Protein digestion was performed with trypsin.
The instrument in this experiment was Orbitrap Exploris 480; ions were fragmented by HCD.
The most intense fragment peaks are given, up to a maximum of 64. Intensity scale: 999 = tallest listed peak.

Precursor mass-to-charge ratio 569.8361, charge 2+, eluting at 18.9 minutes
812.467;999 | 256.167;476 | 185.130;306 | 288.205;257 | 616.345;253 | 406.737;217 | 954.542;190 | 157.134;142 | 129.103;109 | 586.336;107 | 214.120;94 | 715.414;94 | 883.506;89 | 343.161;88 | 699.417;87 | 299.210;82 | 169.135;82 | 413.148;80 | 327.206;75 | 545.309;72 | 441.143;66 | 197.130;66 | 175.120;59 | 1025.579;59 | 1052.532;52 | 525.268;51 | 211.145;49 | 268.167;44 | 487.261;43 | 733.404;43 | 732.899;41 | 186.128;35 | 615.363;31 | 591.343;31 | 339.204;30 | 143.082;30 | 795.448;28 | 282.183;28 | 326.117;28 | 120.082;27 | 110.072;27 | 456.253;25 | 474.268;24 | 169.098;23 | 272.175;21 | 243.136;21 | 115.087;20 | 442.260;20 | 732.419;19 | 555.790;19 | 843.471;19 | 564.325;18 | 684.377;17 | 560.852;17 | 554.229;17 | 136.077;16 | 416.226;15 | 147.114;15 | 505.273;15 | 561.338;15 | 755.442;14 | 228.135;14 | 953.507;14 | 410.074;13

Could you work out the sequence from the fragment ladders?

The precursor m/z of 569.8361 at charge 2+ translates to a neutral mass of 1137.658 Da.

y ions in order from the C-terminus, measured from water plus a proton (19.018):
y1 175.120: +156.102 = R
y2 288.205: +113.085 = L/I
y 474.268: +186.063 = perhaps W, or A + D, or E + G (order unknown)
y 545.309: +71.041 = A
y 616.345: +71.036 = A
y 715.414: +99.069 = V
y 812.467: +97.053 = P
y 883.506: +71.039 = A
y 954.542: +71.036 = A
y 1025.579: +71.037 = A
Remaining mass between the last y ion and MH+: 113.09 = L/I

b series, read from the N-terminus, starting from a proton (1.007):
b2 185.130: +184.123 = perhaps A + L/I (order unknown)
b3 256.167: +71.037 = A
b4 327.206: +71.039 = A

These steps get as far as LAAAPVAA<186.063>LR, leaving the gaps open. Leu and Ile weigh the same, so both are written L.

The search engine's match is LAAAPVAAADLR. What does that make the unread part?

The gap of 186.063 is AD, calculated 186.064.
Total: 1137.651 Da calculated, 1137.658 Da from the precursor.

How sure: 0.99
Labelled peaks: y1 at 175.120, y2 at 288.205, y4 at 474.268, y5 at 545.309, y6 at 616.345, y7 at 715.414, y8 at 812.467, y8^2+ at 406.737, y9 at 883.506, y9^2+ at 442.260, y10 at 954.542, y11 at 1025.579, b2 at 185.130, b3 at 256.167, b4 at 327.206, y8-NH3 at 795.448, a2 at 157.134, a4 at 299.210, internal AA-CO at 115.087, internal AA at 143.082, internal AP at 169.098, internal PV-CO at 169.135, internal PV at 197.130, internal AAA at 214.120, internal APV at 268.167, internal AAPV at 339.204, internal PVAAAD at 525.268